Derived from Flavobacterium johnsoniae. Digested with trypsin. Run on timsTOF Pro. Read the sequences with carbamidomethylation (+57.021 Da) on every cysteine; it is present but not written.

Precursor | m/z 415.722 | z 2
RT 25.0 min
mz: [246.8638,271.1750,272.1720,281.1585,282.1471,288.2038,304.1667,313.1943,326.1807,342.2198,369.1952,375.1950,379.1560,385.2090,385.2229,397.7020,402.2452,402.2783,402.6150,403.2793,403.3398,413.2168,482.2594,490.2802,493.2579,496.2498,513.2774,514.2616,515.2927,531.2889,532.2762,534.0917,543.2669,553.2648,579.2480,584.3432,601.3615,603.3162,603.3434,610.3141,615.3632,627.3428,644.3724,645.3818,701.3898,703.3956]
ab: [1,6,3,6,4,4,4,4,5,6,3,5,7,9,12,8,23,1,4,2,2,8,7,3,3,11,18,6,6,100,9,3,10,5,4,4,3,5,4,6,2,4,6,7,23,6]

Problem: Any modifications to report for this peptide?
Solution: No.

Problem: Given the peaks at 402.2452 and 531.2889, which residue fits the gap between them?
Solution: Gap of 129.0437 observed, consistent with residue mass 129.0426 for glutamate (E).

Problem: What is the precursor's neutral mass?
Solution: Using (m/z − 1.00728) × 2, the mass is 829.429 Da.

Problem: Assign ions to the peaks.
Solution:
271.1750	y2-NH3
282.1471	b3-H2O
288.2038	y2
385.2229	y3-NH3
402.2452	y3
513.2774	y4-H2O
514.2616	y4-NH3
531.2889	y4
627.3428	y5-NH3
644.3724	y5
701.3898	y6

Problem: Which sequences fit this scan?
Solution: EGLENLR
Estimated confidence: firm
Also possible: nothing close